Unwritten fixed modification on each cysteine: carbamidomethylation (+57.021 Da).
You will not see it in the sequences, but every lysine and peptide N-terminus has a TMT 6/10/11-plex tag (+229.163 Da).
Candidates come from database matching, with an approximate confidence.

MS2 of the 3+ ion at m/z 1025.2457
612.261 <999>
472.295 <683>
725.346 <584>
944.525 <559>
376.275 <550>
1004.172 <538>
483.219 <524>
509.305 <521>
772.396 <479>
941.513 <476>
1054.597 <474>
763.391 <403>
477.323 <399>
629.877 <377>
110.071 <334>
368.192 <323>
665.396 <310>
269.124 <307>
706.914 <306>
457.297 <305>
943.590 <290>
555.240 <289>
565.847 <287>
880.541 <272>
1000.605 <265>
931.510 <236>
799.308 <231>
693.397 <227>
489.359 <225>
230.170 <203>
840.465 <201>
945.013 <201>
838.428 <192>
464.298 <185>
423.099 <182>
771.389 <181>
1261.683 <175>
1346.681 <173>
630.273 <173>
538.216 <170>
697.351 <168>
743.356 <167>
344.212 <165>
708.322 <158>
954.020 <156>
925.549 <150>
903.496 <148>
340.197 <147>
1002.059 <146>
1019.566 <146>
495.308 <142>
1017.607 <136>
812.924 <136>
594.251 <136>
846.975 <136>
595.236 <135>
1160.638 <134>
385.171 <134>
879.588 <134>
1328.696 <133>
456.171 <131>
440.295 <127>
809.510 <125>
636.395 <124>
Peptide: NIPVGVAHIQATFNNTIITFTDTK
P(correct): 99%
Other contenders: nothing close
Modifications: only the fixed ones | Monoisotopic mass: 3072.7014 Da | Mass error: +4.5 ppm | Share of listed intensity explained: 37% | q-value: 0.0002 | From protein: Small ribosomal subunit protein uS11 (rpsK, A0A6P1ZCP9) | Residues: 15-38 | Precursor neutral mass: 3072.715 Da | Stretches of unproven order: P3-V6, T12-N15, T21-D22
Ions assigned:
ion	m/z
Imm-H	110.071
tag ion	230.170
b1	344.212
y1	376.275
b2	457.297
y2	477.323
b8++	509.305
b9++	565.847
b10++	629.877
b4-NH3	636.395
b11++	665.396
y4	693.397
b12-H2O++	706.914
b6	809.510
y5	840.465
b7	880.541
b15++	903.496
y6	941.513
b16-H2O++	945.013
b16++	954.020
b8	1017.607
prec-NH3+++	1019.566
y7	1054.597

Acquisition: organism=Oceanidesulfovibrio marinus. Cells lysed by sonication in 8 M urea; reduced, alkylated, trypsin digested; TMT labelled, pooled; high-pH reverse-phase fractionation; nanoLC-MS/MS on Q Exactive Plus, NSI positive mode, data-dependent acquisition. Sample conditions: run type: fraction series; strain: CS1; material: cells. The proteins had been digested by trypsin. MS/MS on Q Exactive Plus, fragmentation by HCD.